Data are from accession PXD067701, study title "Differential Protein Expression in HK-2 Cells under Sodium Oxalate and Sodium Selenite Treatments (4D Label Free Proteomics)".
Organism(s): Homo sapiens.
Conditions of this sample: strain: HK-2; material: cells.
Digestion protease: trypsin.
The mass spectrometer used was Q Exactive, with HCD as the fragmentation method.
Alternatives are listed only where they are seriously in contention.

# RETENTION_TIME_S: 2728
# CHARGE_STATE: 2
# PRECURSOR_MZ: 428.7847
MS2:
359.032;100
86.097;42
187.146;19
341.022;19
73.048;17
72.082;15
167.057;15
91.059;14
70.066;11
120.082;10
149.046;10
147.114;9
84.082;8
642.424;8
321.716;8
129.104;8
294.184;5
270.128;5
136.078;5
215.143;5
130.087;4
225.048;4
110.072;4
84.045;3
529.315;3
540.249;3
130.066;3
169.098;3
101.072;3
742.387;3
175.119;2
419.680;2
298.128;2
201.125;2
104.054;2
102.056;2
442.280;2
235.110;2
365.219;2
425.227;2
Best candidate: no reliable match
Neutral mass: 855.555 Da